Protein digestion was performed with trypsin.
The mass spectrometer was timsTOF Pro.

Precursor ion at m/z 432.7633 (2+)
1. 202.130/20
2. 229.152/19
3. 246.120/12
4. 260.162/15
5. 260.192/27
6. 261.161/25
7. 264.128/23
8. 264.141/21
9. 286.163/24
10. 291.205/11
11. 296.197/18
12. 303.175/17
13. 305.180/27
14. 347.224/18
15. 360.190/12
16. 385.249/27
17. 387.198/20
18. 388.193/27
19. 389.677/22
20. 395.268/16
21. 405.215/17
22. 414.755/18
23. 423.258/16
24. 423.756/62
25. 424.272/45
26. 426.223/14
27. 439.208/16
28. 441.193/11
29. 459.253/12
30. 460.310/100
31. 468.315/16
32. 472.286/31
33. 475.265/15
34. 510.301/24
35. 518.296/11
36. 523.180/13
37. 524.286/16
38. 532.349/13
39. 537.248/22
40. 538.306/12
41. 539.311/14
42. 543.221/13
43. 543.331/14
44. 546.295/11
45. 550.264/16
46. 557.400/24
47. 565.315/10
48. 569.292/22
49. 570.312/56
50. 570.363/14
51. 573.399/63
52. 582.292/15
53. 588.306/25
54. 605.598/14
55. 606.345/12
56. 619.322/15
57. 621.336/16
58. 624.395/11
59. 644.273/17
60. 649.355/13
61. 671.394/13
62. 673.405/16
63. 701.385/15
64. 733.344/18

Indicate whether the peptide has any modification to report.
None.

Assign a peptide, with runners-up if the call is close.
QYLLSLK (0.85); alternatively anything else (0.15)

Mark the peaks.
260.19 y2, 347.22 y3, 387.20 b3-18, 388.19 b3-17, 405.22 b3, 423.76 parent-18(2+), 460.31 y4, 518.30 b4, 573.40 y5, 588.31 b5-17, 701.39 b6-17